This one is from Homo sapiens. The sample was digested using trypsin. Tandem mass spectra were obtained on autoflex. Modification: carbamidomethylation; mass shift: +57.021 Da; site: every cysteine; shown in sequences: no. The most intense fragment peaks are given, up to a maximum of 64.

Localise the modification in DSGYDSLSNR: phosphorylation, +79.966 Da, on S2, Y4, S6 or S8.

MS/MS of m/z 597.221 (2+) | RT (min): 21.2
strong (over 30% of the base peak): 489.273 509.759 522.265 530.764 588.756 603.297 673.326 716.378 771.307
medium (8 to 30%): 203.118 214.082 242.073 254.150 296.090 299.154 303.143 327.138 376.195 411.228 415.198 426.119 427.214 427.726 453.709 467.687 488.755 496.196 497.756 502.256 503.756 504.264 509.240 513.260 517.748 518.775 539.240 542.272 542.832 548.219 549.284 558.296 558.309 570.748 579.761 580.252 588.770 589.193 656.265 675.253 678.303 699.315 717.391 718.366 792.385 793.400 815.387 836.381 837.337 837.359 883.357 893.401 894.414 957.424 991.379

The modification lies on S6, hence DSGYDS(ph)LSNR. A fit to y_5 at 656.265 and y_6 at 771.307 is obtained with S6 and not with Y4. The signal assigned to y_3 at 376.195 and y_4 at 489.273 is compatible with S6 and not with S8. For y_8(2+) at 496.196, y_6 at 771.307 and y_8 at 991.379, S6 gives a match and placement on S2 gives none.

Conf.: 95%
Labelled peaks: 242.073 b_3-H2O | 376.195 y_3 | 467.687 y_7(2+) | 489.273 y_4 | 496.196 y_8(2+) | 558.296 y_5-H3PO4 | 656.265 y_5 | 673.326 y_6-H3PO4 | 771.307 y_6 | 836.381 y_7-H3PO4 | 893.401 y_8-H3PO4 | 991.379 y_8